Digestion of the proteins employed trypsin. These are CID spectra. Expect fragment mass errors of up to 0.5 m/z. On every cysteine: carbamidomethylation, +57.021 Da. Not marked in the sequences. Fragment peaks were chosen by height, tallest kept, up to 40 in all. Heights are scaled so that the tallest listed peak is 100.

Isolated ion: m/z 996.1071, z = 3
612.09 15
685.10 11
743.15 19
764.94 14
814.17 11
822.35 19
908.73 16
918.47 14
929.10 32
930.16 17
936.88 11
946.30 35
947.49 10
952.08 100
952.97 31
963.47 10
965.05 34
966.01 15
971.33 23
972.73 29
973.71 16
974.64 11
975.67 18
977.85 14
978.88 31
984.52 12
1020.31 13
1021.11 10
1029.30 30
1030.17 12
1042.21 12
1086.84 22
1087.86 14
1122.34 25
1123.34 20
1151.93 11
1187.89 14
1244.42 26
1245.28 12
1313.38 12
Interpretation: LRAEQTPDELDMEDGDEIDAMLHQTGG
Probability correct: 90%
Monoisotopic mass: 2985.2968 Da
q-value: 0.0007
Observed mass: 2985.299 Da
Termini: one end was not made by the enzyme
Residues the ladder does not order: L1-E13, G15-E17
Marked peaks: 612.09 [y6] | 743.15 [y7] | 764.94 [b13²⁺] | 814.17 [y8] | 822.35 [b14²⁺] | 918.47 [b24³⁺] | 929.10 [y9] | 930.16 [y9 M+1] | 952.08 [b25³⁺] | 972.73 [b17²⁺] | 1020.31 [b18-H2O²⁺] | 1029.30 [b18²⁺] | 1042.21 [y10] | 1086.84 [b19²⁺ or y20-H2O²⁺] | 1122.34 [b20²⁺] | 1187.89 [b21²⁺] | 1244.42 [b22²⁺] | 1313.38 [b23²⁺]